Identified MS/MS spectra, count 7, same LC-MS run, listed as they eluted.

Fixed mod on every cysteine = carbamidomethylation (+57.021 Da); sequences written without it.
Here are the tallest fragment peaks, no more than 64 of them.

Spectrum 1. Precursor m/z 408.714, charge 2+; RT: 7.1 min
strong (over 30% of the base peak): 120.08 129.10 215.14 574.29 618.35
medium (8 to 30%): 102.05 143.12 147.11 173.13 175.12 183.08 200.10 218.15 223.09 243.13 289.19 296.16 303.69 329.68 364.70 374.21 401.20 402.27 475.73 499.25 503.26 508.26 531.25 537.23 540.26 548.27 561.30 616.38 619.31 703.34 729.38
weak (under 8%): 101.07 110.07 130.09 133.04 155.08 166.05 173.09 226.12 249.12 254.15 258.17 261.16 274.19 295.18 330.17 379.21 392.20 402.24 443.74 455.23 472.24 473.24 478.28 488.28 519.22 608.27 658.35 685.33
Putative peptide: LEAEQAR
Probability correct: 98%
Modifications: none
Cleavages seen: 5 of 6
Assignments:
* 101.07 = imm(Q)
* 102.05 = imm(E)
* 175.12 = y1
* 215.14 = a2
* 243.13 = b2
* 296.16 = b3-H2O
* 374.21 = y3
* 503.26 = y4
* 574.29 = y5
* 685.33 = y6-H2O
* 703.34 = y6

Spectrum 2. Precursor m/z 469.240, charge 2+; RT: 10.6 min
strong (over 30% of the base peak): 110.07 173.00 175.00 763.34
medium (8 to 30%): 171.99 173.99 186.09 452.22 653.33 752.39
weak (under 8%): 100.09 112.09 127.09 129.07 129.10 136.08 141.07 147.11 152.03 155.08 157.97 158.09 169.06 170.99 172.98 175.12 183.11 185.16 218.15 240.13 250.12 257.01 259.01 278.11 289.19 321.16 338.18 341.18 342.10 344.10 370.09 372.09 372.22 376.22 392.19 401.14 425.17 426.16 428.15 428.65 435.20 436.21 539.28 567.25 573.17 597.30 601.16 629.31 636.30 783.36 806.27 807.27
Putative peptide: GQVNYSAAK
Probability correct: 90%
Modifications: none
Cleavages seen: 7 of 8
Assignments:
* 129.10 = y1-H2O
* 136.08 = imm(Y)
* 147.11 = y1
* 158.09 = a2
* 169.06 = b2-NH3
* 186.09 = b2
* 218.15 = y2
* 289.19 = y3
* 376.22 = y4
* 539.28 = y5
* 636.30 = y6-NH3
* 653.33 = y6
* 752.39 = y7

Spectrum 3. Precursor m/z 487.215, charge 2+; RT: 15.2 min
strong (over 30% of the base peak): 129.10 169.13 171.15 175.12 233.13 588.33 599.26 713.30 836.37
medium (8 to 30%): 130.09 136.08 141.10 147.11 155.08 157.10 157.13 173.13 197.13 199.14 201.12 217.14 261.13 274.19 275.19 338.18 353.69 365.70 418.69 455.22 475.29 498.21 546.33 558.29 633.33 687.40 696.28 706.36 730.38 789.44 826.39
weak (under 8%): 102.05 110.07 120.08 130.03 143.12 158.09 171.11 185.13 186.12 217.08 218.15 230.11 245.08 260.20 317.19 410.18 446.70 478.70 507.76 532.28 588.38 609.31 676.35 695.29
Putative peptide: M[Oxidation]LNTCYR
Probability correct: 99%
Modifications: oxidation on M1
Cleavages seen: 6 of 6
Assignments:
* 136.08 = imm(Y)
* 158.09 = y1-NH3
* 175.12 = y1
* 197.13 = b2-CH4SO
* 233.13 = a2
* 261.13 = b2
* 338.18 = y2
* 455.22 = p-CH4SO^2
* 478.70 = p-NH3^2
* 498.21 = y3
* 599.26 = y4
* 695.29 = y5-H2O
* 696.28 = y5-NH3
* 713.30 = y5
* 826.39 = y6

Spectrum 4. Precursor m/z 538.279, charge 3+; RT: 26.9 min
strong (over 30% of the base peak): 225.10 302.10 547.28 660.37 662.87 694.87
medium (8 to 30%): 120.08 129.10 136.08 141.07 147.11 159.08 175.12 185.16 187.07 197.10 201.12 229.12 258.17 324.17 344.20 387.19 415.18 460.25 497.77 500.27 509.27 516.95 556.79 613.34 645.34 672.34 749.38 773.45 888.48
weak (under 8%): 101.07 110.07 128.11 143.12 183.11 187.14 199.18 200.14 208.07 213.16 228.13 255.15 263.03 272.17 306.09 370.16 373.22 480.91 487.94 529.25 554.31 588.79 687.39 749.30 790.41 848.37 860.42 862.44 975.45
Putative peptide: SHVINM[Oxidation]LDGDALRR
Probability correct: 90%
Modifications: oxidation on M6
Cleavages seen: 7 of 13
Assignments:
* 110.07 = imm(H)
* 175.12 = y1
* 197.10 = a2
* 225.10 = b2
* 258.17 = y4^2
* 324.17 = b3
* 344.20 = y6^2
* 509.27 = y13^3
* 516.95 = p-CH4SO^3
* 556.79 = y10-CH4SO^2
* 588.79 = y10^2
* 613.34 = y5-NH3
* 645.34 = y11^2
* 662.87 = y12-CH4SO^2
* 687.39 = y6
* 694.87 = y12^2
* 862.44 = b8-CH4SO
Another precursor seems to contribute: GEDLLSSTPR (2+, m/z 537.78): b2 187.07, y2 272.17, b3 302.10, y3 373.22, b4 415.18, y4 460.25, y5 547.28, y6 660.37, y7 773.45, y8 888.48

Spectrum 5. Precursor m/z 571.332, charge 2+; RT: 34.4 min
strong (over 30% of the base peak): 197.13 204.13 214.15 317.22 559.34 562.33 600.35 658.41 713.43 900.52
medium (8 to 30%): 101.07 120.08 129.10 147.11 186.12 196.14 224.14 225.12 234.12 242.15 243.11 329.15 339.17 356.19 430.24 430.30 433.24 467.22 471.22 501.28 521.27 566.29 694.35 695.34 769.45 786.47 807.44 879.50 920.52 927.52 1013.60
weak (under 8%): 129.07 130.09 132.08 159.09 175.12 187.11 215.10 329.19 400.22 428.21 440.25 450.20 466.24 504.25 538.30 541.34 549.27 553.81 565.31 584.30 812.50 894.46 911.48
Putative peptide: QLNQVEILGK
Probability correct: 99%
Modifications: none
Cleavages seen: 9 of 9
Assignments:
* 101.07 = a1
* 129.10 = y1-H2O
* 130.09 = y1-NH3
* 147.11 = y1
* 186.12 = y2-H2O
* 187.11 = y2-NH3
* 204.13 = y2
* 214.15 = a2
* 224.14 = b2-H2O
* 225.12 = b2-NH3
* 242.15 = b2
* 243.11 = int. NQ
* 317.22 = y3
* 339.17 = b3-NH3
* 356.19 = b3
* 430.30 = y4
* 466.24 = b4-H2O
* 467.22 = b4-NH3
* 471.22 = int. NQVE
* 559.34 = y5
* 562.33 = p-H2O^2
* 565.31 = b5-H2O
* 566.29 = b5-NH3
* 658.41 = y6
* 694.35 = b6-H2O
* 695.34 = b6-NH3
* 769.45 = y7-NH3
* 786.47 = y7
* 807.44 = b7-H2O
* 900.52 = y8
* 920.52 = b8-H2O
* 1013.60 = y9
Another precursor seems to contribute: GGVDVLVATPGR (2+, m/z 570.82): y1 175.12, b4 329.15, y3 329.19, b5 428.21, y4 430.24, y5 501.28, y6 600.35, y7 713.43, y8 812.50, y9 927.52

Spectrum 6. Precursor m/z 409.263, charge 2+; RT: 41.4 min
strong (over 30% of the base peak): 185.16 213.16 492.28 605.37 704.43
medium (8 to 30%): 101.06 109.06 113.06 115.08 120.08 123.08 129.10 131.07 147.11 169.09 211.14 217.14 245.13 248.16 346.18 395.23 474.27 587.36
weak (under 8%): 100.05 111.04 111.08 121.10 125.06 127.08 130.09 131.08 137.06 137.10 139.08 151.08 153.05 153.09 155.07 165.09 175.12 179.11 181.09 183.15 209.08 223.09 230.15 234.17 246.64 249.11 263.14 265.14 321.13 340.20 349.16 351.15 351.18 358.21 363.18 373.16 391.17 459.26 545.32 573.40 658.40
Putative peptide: IVLPFTK
Probability correct: 99%
Modifications: none
Cleavages seen: 6 of 6
Assignments:
* 120.08 = imm(F)
* 129.10 = y1-H2O
* 130.09 = y1-NH3
* 147.11 = y1
* 183.15 = int. LP-CO
* 185.16 = a2
* 211.14 = int. LP
* 213.16 = b2
* 217.14 = int. PF-CO
* 230.15 = y2-H2O
* 245.13 = int. PF
* 246.64 = y4^2
* 248.16 = y2
* 346.18 = int. PFT
* 358.21 = int. LPF
* 395.23 = y3
* 459.26 = int. LPFT
* 474.27 = y4-H2O
* 492.28 = y4
* 587.36 = y5-H2O
* 605.37 = y5
* 704.43 = y6

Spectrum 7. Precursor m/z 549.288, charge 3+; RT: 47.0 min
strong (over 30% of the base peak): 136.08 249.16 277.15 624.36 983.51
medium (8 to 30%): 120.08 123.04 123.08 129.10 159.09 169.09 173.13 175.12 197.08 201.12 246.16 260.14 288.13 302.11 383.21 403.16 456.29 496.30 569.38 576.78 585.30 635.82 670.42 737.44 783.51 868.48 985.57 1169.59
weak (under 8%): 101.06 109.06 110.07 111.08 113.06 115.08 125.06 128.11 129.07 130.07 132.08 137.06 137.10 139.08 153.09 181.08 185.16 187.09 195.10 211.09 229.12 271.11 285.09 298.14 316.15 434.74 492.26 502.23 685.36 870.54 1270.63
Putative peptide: YIVTWDMLQIHAR
Probability correct: 99%
Modifications: none
Cleavages seen: 11 of 12
Assignments:
* 110.07 = imm(H)
* 136.08 = imm(Y)
* 159.09 = imm(W)
* 173.13 = int. VT-CO
* 175.12 = y1
* 201.12 = int. VT
* 246.16 = y2
* 249.16 = a2
* 260.14 = int. TW-CO
* 277.15 = b2
* 288.13 = int. TW
* 302.11 = int. WD
* 383.21 = y3
* 403.16 = int. TWD
* 434.74 = y7^2
* 492.26 = y8^2
* 496.30 = y4
* 502.23 = int. VTWD
* 576.78 = y9-NH3^2
* 585.30 = y9^2
* 624.36 = y5
* 635.82 = y10^2
* 685.36 = y11^2
* 737.44 = y6
* 868.48 = y7
* 983.51 = y8
* 1169.59 = y9
* 1270.63 = y10

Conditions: Protein digestion was performed with trypsin. Acquired on Orbitrap Exploris 480 with HCD.